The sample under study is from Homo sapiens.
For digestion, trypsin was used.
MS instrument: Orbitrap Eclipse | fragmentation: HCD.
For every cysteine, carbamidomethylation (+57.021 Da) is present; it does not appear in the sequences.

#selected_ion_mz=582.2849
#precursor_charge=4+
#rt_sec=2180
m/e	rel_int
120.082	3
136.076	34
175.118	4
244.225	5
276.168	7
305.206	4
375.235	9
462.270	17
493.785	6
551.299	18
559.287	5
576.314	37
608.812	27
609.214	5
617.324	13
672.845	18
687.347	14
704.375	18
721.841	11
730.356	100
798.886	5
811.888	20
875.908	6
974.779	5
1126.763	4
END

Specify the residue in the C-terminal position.
R = arginine.

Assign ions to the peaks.
175.118 -> y1 | 276.168 -> y2 | 375.235 -> y3 | 462.270 -> y4 | 576.314 -> y5 | 704.375 -> y6 | 493.785 -> b8++ | 551.299 -> b9++ | 608.812 -> b10++ | 672.845 -> b11++ | 730.356 -> b12++ | 811.888 -> b13++ | 875.908 -> b14++ | 559.287 -> y5-NH3 | 687.347 -> y6-NH3 | 721.841 -> b12-NH3++ | 120.082 -> imm(F) | 136.076 -> imm(Y)

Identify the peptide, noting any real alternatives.
1. NLRERFGIDDQDYQNSVTR (prob. 99%)

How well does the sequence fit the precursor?
Theory gives m/z 582.2847; the error is then +0.3 ppm.

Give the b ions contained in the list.
b8, b9, b10, b11, b12, b13 and b14.

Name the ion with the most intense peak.
Ion b12++ is the peak at m/z 730.356: the first 12 residues (NLRERFGIDDQD), charge 2+.